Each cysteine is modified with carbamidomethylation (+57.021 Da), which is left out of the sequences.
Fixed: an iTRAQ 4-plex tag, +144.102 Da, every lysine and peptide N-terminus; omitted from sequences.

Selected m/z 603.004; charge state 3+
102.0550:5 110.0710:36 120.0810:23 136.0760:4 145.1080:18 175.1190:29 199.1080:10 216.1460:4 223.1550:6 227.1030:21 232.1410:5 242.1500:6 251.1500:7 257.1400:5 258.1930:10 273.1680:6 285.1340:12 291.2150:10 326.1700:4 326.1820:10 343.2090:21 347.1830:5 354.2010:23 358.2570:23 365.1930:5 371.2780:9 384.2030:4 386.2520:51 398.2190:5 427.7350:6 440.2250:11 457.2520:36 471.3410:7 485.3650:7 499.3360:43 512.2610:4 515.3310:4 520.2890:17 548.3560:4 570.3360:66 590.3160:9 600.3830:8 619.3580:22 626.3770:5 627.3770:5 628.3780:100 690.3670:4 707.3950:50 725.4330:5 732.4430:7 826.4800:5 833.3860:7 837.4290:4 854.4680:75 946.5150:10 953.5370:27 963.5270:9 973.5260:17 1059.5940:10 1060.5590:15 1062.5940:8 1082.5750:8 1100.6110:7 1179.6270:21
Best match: AGLLEPEVFHLNPAR (near certain)
Modified residues: only the fixed ones
Elemental formula: C80[13C]3H131N22[15N]O22
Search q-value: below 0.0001
Source protein: Carnitine O-palmitoyltransferase 2, mitochondrial (Cpt2, P52825)
Protein's organism: Mus musculus
Measured neutral mass: 1805.990 Da
Residues the ladder does not order: P13-A14
Peak labels: y1 +R = 175.1190 | y3 +PA = 343.2090 | y4 +N = 457.2520 | y5 +L = 570.3360 | y6 +H = 707.3950 | y6++ = 354.2010 | y7++ +F = 427.7350 | y9 +EV = 1082.5750 | y10 +P = 1179.6270 | y10++ = 590.3160 | b1 +A = 216.1460 | b2 +G = 273.1680 | b3 +L = 386.2520 | b4 +L = 499.3360 | b5 +E = 628.3780 | b6 +P = 725.4330 | b7 +E = 854.4680 | b8 +V = 953.5370 | b9 +F = 1100.6110 | y3-NH3 = 326.1820 | y4-NH3 = 440.2250 | y6-NH3 = 690.3670 | y7-NH3 = 837.4290 | a3 = 358.2570 | a4 = 471.3410 | a5 = 600.3830 | a7 = 826.4800 | EP-CO internal = 199.1080 | HL-CO internal = 223.1550 | EP internal = 227.1030 | HL internal = 251.1500 | FH-CO internal = 257.1400 | FH internal = 285.1340 | PEV internal = 326.1700 | HLN internal = 365.1930 | VFH internal = 384.2030 | FHL internal = 398.2190 | FHLN internal = 512.2610 | immonium E = 102.0550 | immonium H = 110.0710 | immonium F = 120.0810 | tag ion = 145.1080

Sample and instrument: Source species: Mus musculus. Sample conditions: material: sperm; itraq mix: Cmtm4 knockout and wild type. The protease here was trypsin. Tandem mass spectra were obtained on Q Exactive.